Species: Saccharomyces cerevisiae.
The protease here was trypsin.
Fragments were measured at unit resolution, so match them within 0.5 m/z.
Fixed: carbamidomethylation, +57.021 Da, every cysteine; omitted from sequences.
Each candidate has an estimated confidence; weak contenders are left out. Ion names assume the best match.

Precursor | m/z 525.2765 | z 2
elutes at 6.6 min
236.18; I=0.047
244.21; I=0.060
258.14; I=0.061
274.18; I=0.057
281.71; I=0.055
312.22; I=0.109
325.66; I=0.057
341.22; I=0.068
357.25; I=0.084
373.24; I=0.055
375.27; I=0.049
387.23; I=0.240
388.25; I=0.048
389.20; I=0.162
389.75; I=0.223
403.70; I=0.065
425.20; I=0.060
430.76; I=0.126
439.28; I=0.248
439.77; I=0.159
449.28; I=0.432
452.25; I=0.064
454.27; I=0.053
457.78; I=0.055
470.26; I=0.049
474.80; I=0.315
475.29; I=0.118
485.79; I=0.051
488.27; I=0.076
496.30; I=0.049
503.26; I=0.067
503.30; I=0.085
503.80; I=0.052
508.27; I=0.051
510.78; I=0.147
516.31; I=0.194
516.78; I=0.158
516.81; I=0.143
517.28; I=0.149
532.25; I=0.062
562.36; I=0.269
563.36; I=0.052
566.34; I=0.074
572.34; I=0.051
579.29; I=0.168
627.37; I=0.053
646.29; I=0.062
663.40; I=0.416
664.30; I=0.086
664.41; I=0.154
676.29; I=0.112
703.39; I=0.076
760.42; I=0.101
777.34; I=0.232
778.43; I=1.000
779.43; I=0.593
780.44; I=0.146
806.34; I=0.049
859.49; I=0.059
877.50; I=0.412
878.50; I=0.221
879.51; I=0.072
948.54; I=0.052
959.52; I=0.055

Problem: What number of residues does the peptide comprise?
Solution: Peptide length = 9 residues.

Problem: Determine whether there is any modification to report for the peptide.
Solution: No, none to report.

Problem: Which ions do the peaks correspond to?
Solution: 778.43 [y6], 779.43 [y6 iso1], 449.28 [y3], 663.40 [y5], 877.50 [y7], 474.80 [y8(2+)], 562.36 [y4], 439.28 [y7(2+)], 387.23 [b4], 389.75 [y6(2+)], 878.50 [y7 iso1], 516.31 [p-H2O(2+)], 312.22 [y2], 760.42 [y6-H2O], 664.30 [y5 iso1], 488.27 [b5], 646.29 [y5-NH3], 244.21 [a3], 859.49 [y7-H2O], 281.71 [y4(2+)], 948.54 [y8], 563.36 [y4 iso1], 470.26 [b5-H2O], 388.25 [b4 iso1]

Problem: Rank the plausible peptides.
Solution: {"TAVDTIHHR": "99%"}

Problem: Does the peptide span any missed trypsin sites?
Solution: None were missed.

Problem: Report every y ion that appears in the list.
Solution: y2, y3, y4, y5, y6, y7 and y8.

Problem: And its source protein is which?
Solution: Peroxisomal membrane protein PEX29 (PEX29, Q03370), residues 99 to 107.